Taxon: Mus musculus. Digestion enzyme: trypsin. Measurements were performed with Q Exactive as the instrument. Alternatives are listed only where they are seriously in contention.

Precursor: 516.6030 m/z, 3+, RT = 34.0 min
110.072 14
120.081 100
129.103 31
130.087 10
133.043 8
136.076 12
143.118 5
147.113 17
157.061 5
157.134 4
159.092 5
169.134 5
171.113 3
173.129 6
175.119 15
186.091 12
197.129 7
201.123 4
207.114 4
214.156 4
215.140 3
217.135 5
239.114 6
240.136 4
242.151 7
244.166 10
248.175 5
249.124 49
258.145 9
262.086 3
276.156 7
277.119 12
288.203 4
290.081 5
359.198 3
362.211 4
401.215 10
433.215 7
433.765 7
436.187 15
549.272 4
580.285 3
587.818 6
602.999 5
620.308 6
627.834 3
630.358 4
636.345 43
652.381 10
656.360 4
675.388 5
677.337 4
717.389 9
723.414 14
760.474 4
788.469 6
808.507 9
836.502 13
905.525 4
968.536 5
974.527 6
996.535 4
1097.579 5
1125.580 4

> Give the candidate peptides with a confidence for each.
* FEPVRGLEAIC(+57.02)EK (0.99)

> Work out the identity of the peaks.
120.081 [imm(F)] | 129.103 [y1-H2O] | 130.087 [y1-NH3] | 133.043 [imm(C(cam))] | 143.118 [GL-CO internal] | 147.113 [y1] | 169.134 [PV-CO internal] | 171.113 [GL internal] | 197.129 [PV internal] | 249.124 [a2] | 258.145 [y2-H2O] | 262.086 [C(+57.02)E-CO internal] | 276.156 [y2] | 277.119 [b2] | 290.081 [C(+57.02)E internal] | 436.187 [y3] | 549.272 [y4] | 587.818 [y10^2+] | 620.308 [y5] | 627.834 [y11-NH3^2+] | 636.345 [y11^2+] | 652.381 [PVRGLE internal]

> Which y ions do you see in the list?
y1, y2, y3, y4, y5, y10 and y11.

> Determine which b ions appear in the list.
b2.

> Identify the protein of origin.
Delta(24)-sterol reductase (Dhcr24, Q8VCH6), residues 242 to 254.